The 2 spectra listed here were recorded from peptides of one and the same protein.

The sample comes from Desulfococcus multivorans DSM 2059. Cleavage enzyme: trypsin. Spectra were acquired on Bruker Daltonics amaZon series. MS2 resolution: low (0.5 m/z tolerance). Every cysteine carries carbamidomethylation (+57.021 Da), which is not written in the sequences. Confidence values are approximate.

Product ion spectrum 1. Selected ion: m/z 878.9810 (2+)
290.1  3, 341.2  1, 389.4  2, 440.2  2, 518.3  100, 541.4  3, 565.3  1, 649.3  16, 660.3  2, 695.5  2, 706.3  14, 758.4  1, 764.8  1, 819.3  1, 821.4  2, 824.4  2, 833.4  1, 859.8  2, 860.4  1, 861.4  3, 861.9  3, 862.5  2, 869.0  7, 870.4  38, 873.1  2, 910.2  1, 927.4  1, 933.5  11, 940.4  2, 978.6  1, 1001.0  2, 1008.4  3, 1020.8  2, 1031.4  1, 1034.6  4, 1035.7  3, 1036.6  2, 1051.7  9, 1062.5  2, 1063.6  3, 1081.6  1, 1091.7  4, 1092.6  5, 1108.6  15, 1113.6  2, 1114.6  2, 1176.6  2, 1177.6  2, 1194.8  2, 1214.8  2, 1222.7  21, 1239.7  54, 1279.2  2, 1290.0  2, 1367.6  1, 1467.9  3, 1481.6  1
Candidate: QINILLENLGMPMDR
Confidence: 99%
Peaks accounted for: 518.3 = y4, 1239.7 = b11, 870.4 = parent-H2O++, 1222.7 = b11-NH3, 649.3 = y5, 1108.6 = b10, 706.3 = y6, 933.5 = y8, 1051.7 = b9, 1091.7 = b10-NH3, 1034.6 = b9-NH3, 1035.7 = b9-NH3 iso1, 290.1 = y2, 1467.9 = b13, 1062.5 = y9, 695.5 = b6

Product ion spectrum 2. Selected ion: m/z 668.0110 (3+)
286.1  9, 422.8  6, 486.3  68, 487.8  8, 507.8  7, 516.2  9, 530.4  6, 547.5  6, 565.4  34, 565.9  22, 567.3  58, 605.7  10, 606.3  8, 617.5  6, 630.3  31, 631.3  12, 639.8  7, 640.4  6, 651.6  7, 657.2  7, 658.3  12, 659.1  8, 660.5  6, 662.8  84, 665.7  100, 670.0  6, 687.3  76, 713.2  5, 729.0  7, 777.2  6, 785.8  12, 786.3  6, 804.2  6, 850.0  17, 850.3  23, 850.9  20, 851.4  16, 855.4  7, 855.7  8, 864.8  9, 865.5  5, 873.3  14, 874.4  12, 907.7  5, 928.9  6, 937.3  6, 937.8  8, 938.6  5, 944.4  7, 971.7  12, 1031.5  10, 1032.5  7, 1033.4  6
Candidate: STDPNDKDASPADAAATVKK
Confidence: 99%
Peaks accounted for: 687.3 = y14++, 486.3 = y10++, 567.3 = y17+++, 565.4 = y12++, 630.3 = b6, 850.3 = y17++, 873.3 = b8, 971.7 = y10, 631.3 = b6 iso1, 605.7 = y18+++, 1031.5 = b10, 286.1 = b3-H2O, 864.8 = b18++, 516.2 = b10++, 855.7 = b18-H2O++, 729.0 = b15++, 1032.5 = b10 iso1, 944.4 = b9, 617.5 = y6, 907.7 = y18++

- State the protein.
  CO dehydrogenase/acetyl-CoA synthase delta subunit, TIM barrel (dsmv_0558, S7UU38).

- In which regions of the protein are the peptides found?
  STDPNDKDASPADAAATVKK (98-117), QINILLENLGMPMDR (190-204).

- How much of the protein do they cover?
  35/529 residues (7%).